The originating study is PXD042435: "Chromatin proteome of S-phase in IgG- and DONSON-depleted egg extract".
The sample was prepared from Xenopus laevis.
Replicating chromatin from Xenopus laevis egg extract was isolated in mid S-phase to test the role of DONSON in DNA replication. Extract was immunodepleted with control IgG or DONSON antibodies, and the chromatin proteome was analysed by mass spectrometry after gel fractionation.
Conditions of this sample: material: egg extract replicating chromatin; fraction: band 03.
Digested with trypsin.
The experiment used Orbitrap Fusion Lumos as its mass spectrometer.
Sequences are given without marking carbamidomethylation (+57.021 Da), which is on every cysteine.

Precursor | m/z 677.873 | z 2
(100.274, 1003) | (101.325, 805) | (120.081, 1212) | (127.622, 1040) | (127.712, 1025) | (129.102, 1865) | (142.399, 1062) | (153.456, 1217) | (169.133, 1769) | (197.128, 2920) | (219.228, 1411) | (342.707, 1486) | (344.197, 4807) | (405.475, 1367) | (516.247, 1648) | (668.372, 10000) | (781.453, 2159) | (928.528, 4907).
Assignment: ETPVFIPAPVER
Reliability: 90%
Modifications: none
Molecular formula: C63H99N15O18
Calculated mass: 1353.7293 Da
Bonds covered: 3 of 11
Precursor neutral mass: 1353.731 Da
Order not shown by the fragments: E1-V4, P7-R12
Annotated peaks:
* 668.37 = y6
* 781.45 = y7
* 928.53 = y8
* 169.13 = internal PV-CO
* 197.13 = internal PV
* 344.20 = internal PVF
* 120.08 = F immonium